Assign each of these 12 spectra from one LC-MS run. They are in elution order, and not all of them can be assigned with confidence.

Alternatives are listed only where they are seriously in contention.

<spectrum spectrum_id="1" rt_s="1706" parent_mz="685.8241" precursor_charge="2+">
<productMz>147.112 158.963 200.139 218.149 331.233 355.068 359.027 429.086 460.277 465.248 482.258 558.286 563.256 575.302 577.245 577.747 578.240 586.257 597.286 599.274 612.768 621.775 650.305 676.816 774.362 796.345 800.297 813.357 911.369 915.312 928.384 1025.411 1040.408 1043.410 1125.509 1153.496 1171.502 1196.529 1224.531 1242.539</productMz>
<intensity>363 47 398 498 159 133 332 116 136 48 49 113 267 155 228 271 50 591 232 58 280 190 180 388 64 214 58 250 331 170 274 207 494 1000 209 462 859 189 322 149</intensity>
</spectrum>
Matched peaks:
147.112 y1
200.139 b2
218.149 y2
331.233 y3
460.277 y4
558.286 b5
575.302 y5
577.747 y10-NH3²⁺
586.257 y10²⁺
612.768 b11²⁺
650.305 y11²⁺
676.816 prec-H2O²⁺
796.345 b7
813.357 y7
911.369 b8
928.384 y8
1040.408 b9
1043.410 y9
1153.496 b10
1171.502 y10
1196.529 a11
1224.531 b11
Proposed sequence: AKKDDTDDEIAK plus a sodium ion in place of a proton (+21.982 Da), site not determined
Posterior probability: 90%

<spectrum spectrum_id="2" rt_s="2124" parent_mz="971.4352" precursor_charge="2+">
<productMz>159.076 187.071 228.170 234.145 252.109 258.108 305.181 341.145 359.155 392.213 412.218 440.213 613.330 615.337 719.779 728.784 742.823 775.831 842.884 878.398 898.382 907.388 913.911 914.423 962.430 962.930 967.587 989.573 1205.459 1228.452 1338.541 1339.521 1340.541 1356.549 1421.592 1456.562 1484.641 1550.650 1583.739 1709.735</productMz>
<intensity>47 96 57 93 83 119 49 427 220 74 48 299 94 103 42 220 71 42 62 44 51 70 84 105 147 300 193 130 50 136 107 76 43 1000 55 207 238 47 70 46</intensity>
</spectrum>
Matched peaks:
159.076 a2
187.071 b2
228.170 internal-VK
234.145 y2
258.108 b3
305.181 y3
341.145 b4-H2O
359.155 b4
392.213 y4
440.213 b5-H2O
742.823 y13²⁺
775.831 b14²⁺
842.884 y15²⁺
878.398 y16²⁺
898.382 b17²⁺
913.911 y17²⁺
962.430 prec-H2O²⁺
962.930 prec-NH3²⁺
1338.541 y12-H2O
1339.521 y12-NH3
1356.549 y12
1484.641 y13
1550.650 b14
Proposed sequence: DAATVKPTENNEEESASK with a sodium ion in place of a proton (+21.982 Da) (unlocalised)
Posterior probability: 90%

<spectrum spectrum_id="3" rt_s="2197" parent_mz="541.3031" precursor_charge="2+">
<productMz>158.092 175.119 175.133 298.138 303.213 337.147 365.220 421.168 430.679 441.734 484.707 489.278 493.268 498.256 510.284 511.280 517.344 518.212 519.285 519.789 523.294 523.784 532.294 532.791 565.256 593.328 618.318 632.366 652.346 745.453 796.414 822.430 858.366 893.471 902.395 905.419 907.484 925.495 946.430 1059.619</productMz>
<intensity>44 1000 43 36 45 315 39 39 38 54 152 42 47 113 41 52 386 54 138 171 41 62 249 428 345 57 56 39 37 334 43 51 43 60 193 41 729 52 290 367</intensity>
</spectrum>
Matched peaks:
158.092 y1-NH3
175.119 y1
303.213 y2
337.147 b3
441.734 y7²⁺
517.344 y4
532.294 prec-H2O²⁺
532.791 prec-NH3²⁺
565.256 b5
632.366 y5
745.453 y6
907.484 b8
Proposed sequence: KADIDLTKR + a sodium ion in place of a proton (+21.982 Da) (site open)
Posterior probability: 90%

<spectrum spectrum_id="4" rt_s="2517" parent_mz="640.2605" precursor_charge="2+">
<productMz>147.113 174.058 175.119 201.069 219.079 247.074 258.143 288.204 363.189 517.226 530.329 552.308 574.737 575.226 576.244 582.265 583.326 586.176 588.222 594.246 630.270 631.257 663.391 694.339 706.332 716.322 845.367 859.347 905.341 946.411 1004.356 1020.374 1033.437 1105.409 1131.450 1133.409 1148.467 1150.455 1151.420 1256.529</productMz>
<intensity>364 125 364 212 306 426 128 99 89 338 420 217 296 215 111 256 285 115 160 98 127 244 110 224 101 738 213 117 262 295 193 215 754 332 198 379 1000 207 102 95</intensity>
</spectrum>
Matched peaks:
147.113 y1
219.079 a2
247.074 b2
258.143 y2-H2O
363.189 y3
517.226 y9²⁺
574.737 y10²⁺
586.176 b5
631.257 prec-H2O²⁺
694.339 y6
845.367 y7
946.411 y8
1004.356 b9
1033.437 y9
1105.409 a10
1131.450 y10-NH3
1133.409 b10
1148.467 y10
Proposed sequence: MDSTEPAYSEK plus a sodium ion in place of a proton (+21.982 Da), site not determined
Posterior probability: 90%

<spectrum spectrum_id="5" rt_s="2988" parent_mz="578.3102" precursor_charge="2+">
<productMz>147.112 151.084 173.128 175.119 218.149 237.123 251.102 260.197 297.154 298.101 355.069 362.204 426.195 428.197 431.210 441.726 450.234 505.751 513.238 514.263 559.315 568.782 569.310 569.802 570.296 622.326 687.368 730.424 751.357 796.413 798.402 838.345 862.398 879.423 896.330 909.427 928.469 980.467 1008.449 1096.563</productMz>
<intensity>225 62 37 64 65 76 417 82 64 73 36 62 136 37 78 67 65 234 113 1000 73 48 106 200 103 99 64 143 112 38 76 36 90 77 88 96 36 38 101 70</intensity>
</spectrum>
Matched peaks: -
Proposed sequence: no peptide assigned

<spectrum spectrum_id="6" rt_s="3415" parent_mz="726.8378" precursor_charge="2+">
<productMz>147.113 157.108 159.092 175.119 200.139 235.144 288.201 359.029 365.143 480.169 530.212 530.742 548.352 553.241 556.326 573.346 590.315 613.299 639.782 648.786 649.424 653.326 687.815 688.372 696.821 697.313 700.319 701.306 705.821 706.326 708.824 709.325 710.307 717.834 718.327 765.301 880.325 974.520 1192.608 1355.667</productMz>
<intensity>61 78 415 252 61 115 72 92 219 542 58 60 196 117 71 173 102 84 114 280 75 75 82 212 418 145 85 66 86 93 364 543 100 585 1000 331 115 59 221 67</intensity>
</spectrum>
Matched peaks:
157.108 y1-H2O
175.119 y1
200.139 a2
288.201 y2
365.143 b3
480.169 b4
573.346 y4
639.782 b11²⁺
688.372 y5
717.834 prec-H2O²⁺
718.327 prec-NH3²⁺
765.301 b7
880.325 b8
Proposed sequence: NLDDGIDDERLR with a sodium ion in place of a proton (+21.982 Da) (unlocalised)
Posterior probability: 90%

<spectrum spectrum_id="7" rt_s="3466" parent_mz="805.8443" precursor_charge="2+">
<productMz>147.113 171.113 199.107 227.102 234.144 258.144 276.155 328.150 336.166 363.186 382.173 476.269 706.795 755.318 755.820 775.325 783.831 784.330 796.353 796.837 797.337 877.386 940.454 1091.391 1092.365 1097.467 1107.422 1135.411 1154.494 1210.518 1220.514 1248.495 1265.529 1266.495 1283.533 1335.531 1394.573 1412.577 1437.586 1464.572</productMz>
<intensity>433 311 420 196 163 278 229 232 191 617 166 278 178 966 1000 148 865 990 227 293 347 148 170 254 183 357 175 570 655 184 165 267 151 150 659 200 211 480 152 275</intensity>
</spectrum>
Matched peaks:
147.113 y1
171.113 a2
199.107 b2
227.102 internal-PE
258.144 y2-H2O
276.155 y2
328.150 b3
363.186 y3
476.269 y4
706.795 y12²⁺
755.318 y13²⁺
755.820 y13²⁺ M+1
796.837 prec-H2O²⁺
797.337 prec-NH3²⁺
877.386 y7
1097.467 y9
1107.422 a10
1135.411 b10
1154.494 y10
1248.495 b11
1265.529 y11-H2O
1266.495 y11-NH3
1283.533 y11
1335.531 b12
1394.573 y12-H2O
1412.577 y12
1464.572 b13
Proposed sequence: TPEEGGYSYEISEK plus a sodium ion in place of a proton (+21.982 Da), site not determined
Posterior probability: 90%

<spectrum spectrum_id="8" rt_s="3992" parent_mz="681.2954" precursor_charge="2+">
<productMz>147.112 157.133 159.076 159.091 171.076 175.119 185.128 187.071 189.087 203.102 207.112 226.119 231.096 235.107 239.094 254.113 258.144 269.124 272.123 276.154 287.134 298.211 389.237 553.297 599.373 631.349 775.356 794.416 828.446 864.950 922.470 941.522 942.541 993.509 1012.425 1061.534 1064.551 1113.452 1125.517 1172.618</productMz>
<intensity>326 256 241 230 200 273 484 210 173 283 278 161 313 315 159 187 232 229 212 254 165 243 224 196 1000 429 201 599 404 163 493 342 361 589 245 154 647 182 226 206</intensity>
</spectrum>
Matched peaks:
147.112 y1
159.076 a2
187.071 b2
775.356 y6
Proposed sequence: DADDAVYELNSK plus a sodium ion in place of a proton (+21.982 Da), site not determined
Posterior probability: 30%

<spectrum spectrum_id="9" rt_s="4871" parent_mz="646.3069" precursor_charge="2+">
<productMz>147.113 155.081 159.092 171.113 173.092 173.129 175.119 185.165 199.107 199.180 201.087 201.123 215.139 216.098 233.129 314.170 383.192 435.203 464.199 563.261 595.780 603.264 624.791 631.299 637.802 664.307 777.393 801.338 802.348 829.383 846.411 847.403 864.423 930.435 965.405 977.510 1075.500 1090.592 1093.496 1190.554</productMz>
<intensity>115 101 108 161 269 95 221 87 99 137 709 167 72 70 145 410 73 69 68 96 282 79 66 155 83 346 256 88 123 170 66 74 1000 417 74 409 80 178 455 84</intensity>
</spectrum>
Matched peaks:
147.113 y1
171.113 a2
199.107 b2
595.780 y10²⁺
829.383 y7
930.435 y8
1075.500 y9-H2O
1093.496 y9
1190.554 y10
Proposed sequence: TPYTIMFGPDK with a sodium ion in place of a proton (+21.982 Da) (unlocalised)
Posterior probability: 90%

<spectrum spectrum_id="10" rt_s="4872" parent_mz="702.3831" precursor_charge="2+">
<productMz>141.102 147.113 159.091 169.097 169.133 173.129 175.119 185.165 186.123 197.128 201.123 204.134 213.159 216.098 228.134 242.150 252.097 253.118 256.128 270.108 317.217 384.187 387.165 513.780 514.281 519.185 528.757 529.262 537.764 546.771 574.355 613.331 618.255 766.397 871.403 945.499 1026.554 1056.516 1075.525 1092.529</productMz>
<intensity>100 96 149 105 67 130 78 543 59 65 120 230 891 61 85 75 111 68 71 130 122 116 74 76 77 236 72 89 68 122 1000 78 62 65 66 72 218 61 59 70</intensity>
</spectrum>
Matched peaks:
141.102 internal-PA-CO
147.113 y1
169.097 internal-PA
169.133 internal-VP-CO
173.129 internal-SL-CO
185.165 a2
186.123 y2-H2O
197.128 internal-VP
201.123 internal-SL
204.134 y2
213.159 b2
216.098 internal-SQ
256.128 internal-PAS
317.217 y3
384.187 internal-PASQ
519.185 internal-PASQC(+31.99)
537.764 y11-H2O²⁺
546.771 y11²⁺
574.355 y6
1092.529 y11
Proposed sequence: LVVPASQC(+31.99)GSLIGK
Posterior probability: 35%

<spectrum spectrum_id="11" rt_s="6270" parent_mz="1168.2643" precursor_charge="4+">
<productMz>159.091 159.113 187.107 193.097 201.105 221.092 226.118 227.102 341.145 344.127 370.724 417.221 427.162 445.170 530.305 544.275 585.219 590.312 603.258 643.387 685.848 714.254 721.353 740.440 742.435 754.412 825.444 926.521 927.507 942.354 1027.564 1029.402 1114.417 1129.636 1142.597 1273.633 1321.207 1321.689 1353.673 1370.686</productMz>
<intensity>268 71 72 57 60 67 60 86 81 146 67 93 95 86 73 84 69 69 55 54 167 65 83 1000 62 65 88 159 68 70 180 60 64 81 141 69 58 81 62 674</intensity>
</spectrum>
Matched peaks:
159.091 W immonium
159.113 a2
187.107 b2
226.118 internal-PQ
227.102 internal-EP
341.145 internal-PQD
344.127 internal-PMD
370.724 y6²⁺
417.221 y3
530.305 y4
643.387 y5
685.848 y11²⁺
714.254 internal-PQDEDE
740.440 y6
926.521 y7
1027.564 y8
1029.402 b9
1142.597 y9
1273.633 y10
1370.686 y11
Proposed sequence: SVEPQDEDEVEGDMLEDEEEEGHWEATALPMDTWPLLQNR via the M+1 peak
Posterior probability: 90%

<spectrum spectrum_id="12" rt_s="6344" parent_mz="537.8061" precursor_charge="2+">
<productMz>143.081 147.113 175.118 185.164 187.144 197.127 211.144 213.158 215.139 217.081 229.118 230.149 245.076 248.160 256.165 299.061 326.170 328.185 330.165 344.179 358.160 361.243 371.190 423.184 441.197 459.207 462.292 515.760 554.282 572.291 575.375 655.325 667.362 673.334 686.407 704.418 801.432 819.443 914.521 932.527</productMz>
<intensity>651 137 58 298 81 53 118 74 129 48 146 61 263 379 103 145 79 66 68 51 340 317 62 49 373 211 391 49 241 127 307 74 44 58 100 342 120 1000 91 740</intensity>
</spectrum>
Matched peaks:
143.081 b1
147.113 y1
187.144 internal-LT-CO
197.127 internal-LT-H2O
215.139 internal-LT
217.081 internal-DE-CO
229.118 internal-LD
230.149 y2-H2O
245.076 internal-DE
248.160 y2
256.165 b2
326.170 internal-ELT-H2O
344.179 internal-ELT
358.160 internal-LDE
361.243 y3
371.190 b3
459.207 internal-DELT
462.292 y4
575.375 y5
686.407 y6-H2O
704.418 y6
801.432 y7-H2O
819.443 y7
914.521 y8-H2O
932.527 y8
Proposed sequence: (+43.01)-VLDELTLTK
Posterior probability: 85%

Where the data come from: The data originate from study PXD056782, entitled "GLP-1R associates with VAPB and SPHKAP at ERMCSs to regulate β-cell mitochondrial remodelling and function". Source species: Rattus norvegicus. Conditions of this sample: material: beta cell line (insulinoma cells); extract: anti-FLAG co-immunoprecipitate, on-bead tryptic digest. The proteins underwent trypsin digestion. The measurements used Q Exactive as the mass spectrometer and HCD for fragmentation.